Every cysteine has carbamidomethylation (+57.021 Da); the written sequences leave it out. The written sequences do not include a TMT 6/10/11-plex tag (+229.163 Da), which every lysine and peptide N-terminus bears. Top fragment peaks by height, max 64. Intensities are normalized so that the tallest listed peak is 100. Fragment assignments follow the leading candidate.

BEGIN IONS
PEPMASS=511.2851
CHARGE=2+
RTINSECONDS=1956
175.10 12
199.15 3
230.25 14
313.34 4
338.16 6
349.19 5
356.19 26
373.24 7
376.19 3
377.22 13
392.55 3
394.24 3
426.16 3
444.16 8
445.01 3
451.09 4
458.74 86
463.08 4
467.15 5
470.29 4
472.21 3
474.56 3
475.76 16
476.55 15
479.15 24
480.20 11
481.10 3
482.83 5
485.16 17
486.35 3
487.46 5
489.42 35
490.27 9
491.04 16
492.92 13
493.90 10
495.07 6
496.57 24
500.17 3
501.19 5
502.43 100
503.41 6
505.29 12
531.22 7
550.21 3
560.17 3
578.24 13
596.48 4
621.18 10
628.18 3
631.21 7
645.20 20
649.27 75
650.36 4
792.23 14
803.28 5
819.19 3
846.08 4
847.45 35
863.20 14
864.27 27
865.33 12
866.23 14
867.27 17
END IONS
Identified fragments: 175.10 -> y1, 349.19 -> a1, 356.19 -> y3-NH3, 373.24 -> y3, 377.22 -> b1, 426.16 -> y4-H2O, 444.16 -> y4, 445.01 -> y4 isotope, 502.43 -> prec-H2O++, 531.22 -> y5, 550.21 -> a3, 560.17 -> b3-H2O, 578.24 -> b3, 628.18 -> y6-NH3, 631.21 -> b4-H2O, 645.20 -> y6, 649.27 -> b4, 650.36 -> b4 isotope, 847.45 -> b6
Sequence: FNSAPTR
Confidence: near certain
Other contenders: nothing close
Chemical formula: C42[13C]4H73N12[15N]O13; Theoretical neutral mass: 1020.5555 Da; Error: +0.1 ppm; Intensity explained: 41%; Backbone bonds with an ion: 5 of 6; Source protein: Beta-galactoside alpha-2,6-sialyltransferase 2 (St6gal2, Q76K27); Protein's organism: Mus musculus; Neutral mass: 1020.556 Da; Residues the ladder does not order: P5-T6

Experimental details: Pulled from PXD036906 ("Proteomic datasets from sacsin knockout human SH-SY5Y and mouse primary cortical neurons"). The analysed material came from Mus musculus. Cleaved with trypsin. MS/MS fragmentation: CID. Fragment m/z values are accurate only to about 0.5.